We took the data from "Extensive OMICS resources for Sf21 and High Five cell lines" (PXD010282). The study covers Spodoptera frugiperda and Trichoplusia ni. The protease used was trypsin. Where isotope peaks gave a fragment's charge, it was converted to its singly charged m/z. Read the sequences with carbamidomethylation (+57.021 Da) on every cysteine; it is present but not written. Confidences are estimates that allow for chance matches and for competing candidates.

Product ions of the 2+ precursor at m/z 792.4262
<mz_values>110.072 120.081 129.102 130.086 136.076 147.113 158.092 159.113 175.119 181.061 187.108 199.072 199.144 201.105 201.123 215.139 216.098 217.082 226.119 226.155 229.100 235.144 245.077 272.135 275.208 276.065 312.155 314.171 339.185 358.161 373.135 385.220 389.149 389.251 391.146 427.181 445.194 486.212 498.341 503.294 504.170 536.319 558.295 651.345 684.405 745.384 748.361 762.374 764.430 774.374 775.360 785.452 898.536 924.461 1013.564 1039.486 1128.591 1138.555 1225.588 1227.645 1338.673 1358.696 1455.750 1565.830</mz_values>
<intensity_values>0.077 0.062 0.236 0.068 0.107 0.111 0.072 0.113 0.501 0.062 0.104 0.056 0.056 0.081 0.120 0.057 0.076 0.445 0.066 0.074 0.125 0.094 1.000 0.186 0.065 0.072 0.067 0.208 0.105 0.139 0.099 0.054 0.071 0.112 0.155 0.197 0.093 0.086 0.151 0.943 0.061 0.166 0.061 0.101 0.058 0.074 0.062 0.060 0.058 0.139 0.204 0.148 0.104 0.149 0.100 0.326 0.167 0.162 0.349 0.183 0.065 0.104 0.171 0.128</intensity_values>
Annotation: 175.119 y1 +R, 498.341 y4 +PLI, 684.405 y6 +GE, 785.452 y7 +T, 898.536 y8 +I, 1013.564 y9 +D, 1128.591 y10 +D, 1358.696 y12 +MV, 1455.750 y13 +P, 226.155 b2 +KP, 158.092 y1-NH3, 339.185 b3-H2O
Candidates:
  KPMVDDITGEPLIR [99%]
Modified residues: none
Calculated mass: 1582.8389 Da
Mass error: -0.7 ppm
Matched intensity: 18%
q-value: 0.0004
Taxon: Spodoptera frugiperda
Measured neutral mass: 1582.838 Da
Order not fixed by the main ion series: M3-V4, G9-E10, P11-I13